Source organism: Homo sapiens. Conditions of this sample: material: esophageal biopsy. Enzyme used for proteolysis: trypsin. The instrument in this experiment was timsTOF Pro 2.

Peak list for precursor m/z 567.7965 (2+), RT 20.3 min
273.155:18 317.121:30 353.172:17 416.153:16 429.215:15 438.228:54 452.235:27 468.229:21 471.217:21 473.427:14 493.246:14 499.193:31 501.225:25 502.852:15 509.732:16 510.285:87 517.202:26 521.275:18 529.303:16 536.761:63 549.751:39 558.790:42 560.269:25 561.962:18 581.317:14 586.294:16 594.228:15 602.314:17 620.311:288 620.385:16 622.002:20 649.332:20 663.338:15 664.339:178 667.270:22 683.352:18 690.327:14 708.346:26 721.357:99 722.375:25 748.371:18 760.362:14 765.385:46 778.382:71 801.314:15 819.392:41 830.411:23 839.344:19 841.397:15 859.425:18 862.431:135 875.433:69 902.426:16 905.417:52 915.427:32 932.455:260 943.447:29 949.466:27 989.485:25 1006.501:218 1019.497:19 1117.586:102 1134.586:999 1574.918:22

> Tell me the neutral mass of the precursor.
Take the m/z, subtract 1.00728, multiply what remains by 2, and you get 1133.578 Da.

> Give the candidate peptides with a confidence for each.
KGSPTPGFSTR
Conf.: confident
Other possibilities: none

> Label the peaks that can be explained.
664.339 (y6); 765.385 (y7); 862.431 (y8); 949.466 (y9); 1006.501 (y10); 273.155 (b3); 859.425 (b9); 493.246 (y4-NH3); 748.371 (y7-NH3); 932.455 (y9-NH3); 943.447 (b10-NH3); 558.790 (prec-H2O^2); 1134.586 (prec)
Another precursor seems to contribute: GM[+15.9949]GPGTPAGYGR, 2+, precursor 568.76. Ions: 517.202 (b6); 620.311 (y6); 721.357 (y7); 778.382 (y8); 875.433 (y9)